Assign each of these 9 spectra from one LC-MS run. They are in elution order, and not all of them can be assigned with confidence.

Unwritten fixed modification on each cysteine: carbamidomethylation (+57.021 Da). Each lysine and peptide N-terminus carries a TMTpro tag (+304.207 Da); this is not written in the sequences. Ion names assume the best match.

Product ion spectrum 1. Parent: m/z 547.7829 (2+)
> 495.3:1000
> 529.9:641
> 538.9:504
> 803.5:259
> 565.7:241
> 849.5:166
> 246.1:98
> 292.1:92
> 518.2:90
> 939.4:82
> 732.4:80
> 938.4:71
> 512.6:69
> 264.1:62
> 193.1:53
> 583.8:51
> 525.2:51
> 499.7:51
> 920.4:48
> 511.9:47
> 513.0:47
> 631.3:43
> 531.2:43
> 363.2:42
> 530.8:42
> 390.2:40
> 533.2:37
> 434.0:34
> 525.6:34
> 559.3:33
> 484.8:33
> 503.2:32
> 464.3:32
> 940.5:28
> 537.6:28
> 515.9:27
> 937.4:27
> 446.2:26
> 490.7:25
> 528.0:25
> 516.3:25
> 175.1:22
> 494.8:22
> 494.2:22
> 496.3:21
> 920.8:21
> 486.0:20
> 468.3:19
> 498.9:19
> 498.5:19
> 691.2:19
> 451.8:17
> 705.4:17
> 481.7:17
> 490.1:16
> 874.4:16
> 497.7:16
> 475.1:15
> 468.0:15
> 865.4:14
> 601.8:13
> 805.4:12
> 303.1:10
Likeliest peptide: none found

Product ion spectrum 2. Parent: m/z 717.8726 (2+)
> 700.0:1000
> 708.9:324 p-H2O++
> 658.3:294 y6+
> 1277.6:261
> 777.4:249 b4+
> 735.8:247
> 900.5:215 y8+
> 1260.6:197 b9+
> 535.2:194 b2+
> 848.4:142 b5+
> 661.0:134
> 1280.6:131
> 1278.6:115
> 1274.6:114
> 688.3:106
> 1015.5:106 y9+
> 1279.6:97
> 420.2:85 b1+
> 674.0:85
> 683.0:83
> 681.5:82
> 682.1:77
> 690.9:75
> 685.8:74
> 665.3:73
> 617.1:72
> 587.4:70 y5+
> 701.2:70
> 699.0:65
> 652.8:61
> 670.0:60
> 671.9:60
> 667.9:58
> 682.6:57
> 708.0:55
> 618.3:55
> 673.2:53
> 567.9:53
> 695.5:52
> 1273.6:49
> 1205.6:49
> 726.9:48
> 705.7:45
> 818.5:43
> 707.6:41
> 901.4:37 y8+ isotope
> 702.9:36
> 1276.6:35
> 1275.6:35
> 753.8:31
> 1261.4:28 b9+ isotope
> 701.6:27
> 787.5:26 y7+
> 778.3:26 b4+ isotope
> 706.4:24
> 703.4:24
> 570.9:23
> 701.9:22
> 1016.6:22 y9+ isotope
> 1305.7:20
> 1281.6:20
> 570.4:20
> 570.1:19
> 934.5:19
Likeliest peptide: DDLEAPSLDR
Posterior probability: 0.90
Error: -1.1 ppm | Taxon: Streptomyces formicae

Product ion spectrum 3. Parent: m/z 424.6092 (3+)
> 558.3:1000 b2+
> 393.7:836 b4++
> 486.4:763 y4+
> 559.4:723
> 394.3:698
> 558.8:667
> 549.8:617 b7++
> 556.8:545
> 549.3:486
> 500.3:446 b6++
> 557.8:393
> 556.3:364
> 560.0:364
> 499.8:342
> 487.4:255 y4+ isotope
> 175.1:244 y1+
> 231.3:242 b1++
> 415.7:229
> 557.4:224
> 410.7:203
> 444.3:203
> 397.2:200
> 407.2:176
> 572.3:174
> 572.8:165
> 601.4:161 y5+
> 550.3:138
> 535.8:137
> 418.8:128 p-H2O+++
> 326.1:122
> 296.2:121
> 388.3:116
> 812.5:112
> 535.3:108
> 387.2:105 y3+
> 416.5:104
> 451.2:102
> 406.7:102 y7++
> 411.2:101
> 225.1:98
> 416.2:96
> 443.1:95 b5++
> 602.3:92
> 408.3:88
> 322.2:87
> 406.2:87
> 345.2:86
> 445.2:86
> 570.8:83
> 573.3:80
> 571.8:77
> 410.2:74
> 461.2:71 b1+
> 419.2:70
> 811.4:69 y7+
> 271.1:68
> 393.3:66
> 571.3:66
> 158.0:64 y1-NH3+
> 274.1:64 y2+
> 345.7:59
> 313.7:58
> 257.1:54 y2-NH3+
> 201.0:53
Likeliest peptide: RPLDVLVR
Posterior probability: 0.95
Error: +0.9 ppm | Taxon: Streptomyces formicae

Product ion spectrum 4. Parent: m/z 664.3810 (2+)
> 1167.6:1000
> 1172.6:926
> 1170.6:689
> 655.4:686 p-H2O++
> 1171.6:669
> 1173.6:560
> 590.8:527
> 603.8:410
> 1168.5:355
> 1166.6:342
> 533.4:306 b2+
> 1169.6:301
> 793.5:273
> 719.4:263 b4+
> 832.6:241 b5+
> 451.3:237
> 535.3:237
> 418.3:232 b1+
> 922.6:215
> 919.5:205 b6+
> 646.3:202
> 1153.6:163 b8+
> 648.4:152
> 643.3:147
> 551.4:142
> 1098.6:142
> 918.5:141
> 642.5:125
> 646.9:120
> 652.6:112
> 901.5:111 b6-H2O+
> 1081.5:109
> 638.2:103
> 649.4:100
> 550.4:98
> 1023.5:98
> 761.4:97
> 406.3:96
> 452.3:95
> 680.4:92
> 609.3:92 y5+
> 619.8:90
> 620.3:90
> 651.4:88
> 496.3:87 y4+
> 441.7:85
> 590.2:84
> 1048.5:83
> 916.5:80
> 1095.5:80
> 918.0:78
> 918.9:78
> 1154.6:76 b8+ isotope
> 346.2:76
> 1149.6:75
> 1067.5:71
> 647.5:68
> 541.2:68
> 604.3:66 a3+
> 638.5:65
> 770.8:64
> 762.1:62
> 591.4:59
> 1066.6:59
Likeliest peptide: LDVSISSFR
Posterior probability: 0.80
Close rivals: something else (confidence 0.20)

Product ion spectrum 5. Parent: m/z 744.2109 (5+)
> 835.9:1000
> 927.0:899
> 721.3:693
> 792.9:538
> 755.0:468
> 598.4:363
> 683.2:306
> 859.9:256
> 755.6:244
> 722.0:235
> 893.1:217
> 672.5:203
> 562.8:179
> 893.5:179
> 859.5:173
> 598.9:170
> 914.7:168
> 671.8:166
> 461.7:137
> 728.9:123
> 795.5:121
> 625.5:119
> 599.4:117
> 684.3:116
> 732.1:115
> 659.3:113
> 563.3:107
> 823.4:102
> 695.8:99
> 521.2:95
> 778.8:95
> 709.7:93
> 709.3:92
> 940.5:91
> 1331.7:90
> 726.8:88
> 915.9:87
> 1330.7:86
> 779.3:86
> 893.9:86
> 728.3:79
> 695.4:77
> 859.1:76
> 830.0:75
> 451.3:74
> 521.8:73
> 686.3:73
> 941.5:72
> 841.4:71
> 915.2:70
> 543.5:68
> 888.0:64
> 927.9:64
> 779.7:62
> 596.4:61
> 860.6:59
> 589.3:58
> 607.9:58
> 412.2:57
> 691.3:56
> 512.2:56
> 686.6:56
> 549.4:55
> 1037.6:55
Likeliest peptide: no confident match

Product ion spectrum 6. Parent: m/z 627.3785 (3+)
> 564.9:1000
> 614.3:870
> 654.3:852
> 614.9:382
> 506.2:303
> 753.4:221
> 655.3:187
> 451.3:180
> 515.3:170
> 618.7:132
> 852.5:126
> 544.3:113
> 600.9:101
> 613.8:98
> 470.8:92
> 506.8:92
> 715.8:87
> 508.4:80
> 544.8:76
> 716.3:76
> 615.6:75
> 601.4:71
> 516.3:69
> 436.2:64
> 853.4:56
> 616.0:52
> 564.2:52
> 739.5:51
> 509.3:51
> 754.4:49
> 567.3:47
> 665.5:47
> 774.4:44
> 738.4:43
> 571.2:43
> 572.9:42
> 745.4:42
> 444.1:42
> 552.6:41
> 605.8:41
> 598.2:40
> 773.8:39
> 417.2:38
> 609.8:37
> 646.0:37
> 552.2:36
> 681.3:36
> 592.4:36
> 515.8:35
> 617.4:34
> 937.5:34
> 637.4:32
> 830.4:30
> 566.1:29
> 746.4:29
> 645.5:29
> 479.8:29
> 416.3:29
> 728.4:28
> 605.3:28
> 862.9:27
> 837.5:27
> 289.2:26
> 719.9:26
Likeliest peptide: no confident match

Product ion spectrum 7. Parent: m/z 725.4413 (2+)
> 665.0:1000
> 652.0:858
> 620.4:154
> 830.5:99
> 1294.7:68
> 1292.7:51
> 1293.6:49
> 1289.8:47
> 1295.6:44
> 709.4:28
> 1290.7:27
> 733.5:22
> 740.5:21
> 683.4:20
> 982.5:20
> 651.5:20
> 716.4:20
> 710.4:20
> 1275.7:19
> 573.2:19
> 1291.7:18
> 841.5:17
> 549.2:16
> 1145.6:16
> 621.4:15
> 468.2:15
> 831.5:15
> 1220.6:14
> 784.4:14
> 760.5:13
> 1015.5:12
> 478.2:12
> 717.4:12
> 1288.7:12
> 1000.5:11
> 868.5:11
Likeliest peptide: no confident match

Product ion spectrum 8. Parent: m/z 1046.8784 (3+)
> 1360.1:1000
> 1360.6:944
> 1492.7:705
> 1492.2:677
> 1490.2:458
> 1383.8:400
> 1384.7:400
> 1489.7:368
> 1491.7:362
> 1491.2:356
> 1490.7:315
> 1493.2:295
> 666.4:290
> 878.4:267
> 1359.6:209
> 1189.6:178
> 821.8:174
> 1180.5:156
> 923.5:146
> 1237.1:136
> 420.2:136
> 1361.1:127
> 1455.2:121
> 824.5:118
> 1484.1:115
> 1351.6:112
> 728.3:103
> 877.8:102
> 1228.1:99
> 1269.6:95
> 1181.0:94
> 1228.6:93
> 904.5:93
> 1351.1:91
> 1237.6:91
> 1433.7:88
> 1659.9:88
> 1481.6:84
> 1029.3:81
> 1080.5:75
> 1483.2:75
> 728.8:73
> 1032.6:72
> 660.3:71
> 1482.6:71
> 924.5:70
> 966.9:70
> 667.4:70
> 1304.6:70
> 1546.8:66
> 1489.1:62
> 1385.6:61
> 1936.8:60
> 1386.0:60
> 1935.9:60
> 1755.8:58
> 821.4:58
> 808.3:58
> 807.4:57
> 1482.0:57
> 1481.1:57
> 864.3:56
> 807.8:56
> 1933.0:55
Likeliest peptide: no confident match

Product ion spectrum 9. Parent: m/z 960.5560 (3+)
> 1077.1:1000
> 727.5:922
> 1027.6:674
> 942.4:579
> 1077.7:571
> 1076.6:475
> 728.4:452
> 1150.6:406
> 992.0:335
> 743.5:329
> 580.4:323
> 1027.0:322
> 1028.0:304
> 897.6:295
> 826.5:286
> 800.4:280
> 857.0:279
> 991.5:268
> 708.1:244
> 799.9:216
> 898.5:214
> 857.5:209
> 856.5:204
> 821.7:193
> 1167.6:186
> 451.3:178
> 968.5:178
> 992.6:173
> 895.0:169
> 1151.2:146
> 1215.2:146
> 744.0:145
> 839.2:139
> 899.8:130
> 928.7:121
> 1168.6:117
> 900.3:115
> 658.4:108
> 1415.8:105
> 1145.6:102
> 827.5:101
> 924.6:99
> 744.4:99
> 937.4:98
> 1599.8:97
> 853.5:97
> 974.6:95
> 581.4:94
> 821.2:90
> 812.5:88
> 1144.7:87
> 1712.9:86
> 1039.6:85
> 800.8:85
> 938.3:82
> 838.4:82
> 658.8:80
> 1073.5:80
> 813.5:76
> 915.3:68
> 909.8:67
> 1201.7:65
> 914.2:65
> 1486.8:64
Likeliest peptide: not identified

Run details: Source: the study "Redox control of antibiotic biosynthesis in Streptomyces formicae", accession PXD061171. The sample originates from Streptomyces formicae. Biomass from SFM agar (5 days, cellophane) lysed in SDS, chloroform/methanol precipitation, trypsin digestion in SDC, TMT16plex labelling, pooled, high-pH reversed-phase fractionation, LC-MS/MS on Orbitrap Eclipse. Experimental condition: material: whole-cell biomass; medium: SFM agar; time: 5 days growth. Cleavage enzyme: trypsin. Which instrument and fragmentation? Orbitrap Eclipse and CID. Fragment tolerance: 0.5 m/z.